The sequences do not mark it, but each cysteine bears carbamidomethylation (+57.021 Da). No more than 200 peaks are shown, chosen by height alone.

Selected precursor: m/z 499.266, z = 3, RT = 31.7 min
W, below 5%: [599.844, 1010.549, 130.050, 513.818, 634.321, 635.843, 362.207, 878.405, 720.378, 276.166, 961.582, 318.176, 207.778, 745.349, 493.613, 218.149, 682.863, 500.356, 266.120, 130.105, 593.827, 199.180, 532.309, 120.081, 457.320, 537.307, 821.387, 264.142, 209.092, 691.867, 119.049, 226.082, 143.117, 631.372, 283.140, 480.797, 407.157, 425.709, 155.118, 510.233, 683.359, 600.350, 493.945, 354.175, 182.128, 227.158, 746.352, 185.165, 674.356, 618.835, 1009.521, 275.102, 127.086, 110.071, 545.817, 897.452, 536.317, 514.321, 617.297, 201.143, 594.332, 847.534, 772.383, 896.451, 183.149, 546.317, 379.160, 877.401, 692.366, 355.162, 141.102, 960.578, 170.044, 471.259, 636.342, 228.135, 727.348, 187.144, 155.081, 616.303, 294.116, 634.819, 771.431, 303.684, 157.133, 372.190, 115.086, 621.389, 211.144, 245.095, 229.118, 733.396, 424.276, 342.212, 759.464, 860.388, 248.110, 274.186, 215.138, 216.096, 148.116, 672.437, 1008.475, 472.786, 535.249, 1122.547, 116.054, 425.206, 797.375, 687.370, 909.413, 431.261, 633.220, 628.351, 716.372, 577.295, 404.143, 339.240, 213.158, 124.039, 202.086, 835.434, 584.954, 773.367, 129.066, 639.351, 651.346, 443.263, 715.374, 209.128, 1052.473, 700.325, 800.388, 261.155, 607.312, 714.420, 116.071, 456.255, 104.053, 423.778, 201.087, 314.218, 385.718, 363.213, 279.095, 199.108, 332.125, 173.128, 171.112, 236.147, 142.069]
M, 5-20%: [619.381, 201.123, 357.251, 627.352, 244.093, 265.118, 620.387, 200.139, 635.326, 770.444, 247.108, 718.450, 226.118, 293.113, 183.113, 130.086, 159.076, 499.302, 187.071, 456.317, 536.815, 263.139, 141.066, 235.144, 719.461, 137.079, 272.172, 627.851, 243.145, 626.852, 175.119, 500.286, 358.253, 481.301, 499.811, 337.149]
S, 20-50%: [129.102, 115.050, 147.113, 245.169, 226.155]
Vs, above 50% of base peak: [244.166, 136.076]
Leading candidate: GGEYENKVYVLPK
P(correct): 99%
Runners-up: none close
Molecular formula: C69H106N16O21 | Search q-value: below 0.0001
Assigned peaks: 115.05 [b(2)], 116.05 [b(2) isotope], 129.10 [y(1)-18], 130.09 [y(1)-17], 130.11 [y(1)-18 isotope], 136.08 [imm(Y)], 137.08 [imm(Y) isotope], 147.11 [y(1)], 148.12 [y(1) isotope], 159.08 [GE-28 internal], 183.15 [LP-28 internal], 185.17 [VL-28 internal], 187.07 [GE internal], 211.14 [LP internal], 213.16 [VL internal], 216.10 [a(3)], 226.08 [b(3)-18], 226.16 [y(2)-18], 227.16 [y(2)-18 isotope], 235.14 [VY-28 internal], 236.15 [VY-28 internal isotope], 243.15 [NK internal], 244.09 [b(3)], 244.17 [y(2)], 245.10 [b(3) isotope], 245.17 [y(2) isotope], 263.14 [VY internal], 264.14 [VY internal isotope], 265.12 [EY-28 internal], 266.12 [EY-28 internal isotope], 275.10 [EY-18 internal], 293.11 [EY internal], 294.12 [EY internal isotope], 339.24 [y(3)-18], 342.21 [NKV internal], 354.18 [ENK-18 internal], 357.25 [y(3)], 358.25 [y(3) isotope], 362.21 [VYV internal], 363.21 [VYV internal isotope], 372.19 [ENK internal], 379.16 [a(4)], 407.16 [b(4)], 423.78 [y(7)^2+], 456.32 [y(4)], 457.32 [y(4) isotope], 471.26 [ENKV internal], 480.80 [y(8)^2+], 535.25 [YENK internal], 536.32 [y(9)-18^2+], 619.38 [y(5)], 620.39 [y(5) isotope], 621.39 [y(5) 2nd isotope], 626.85 [y(10)^2+], 633.22 [b(6)-17], 682.86 [y(11)-17^2+], 683.36 [y(11)-17^2+ isotope], 718.45 [y(6)], 860.39 [b(8)-17], 877.40 [b(8)], 960.58 [y(8)]

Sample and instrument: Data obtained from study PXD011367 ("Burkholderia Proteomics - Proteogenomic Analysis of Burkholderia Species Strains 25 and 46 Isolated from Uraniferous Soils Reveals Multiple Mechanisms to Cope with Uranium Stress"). Sample from Burkholderia sp. H5.7(2011). Sample details: strain: SRS-46; genome: SAMN08567954; material: cells; treatment: uranyl nitrate; dose: 1000 µM uranium; time: 1 day; medium: 4 M medium with 0.04% yeast extract. The peptides come from proteins digested with trypsin. Source instrument: Q Exactive.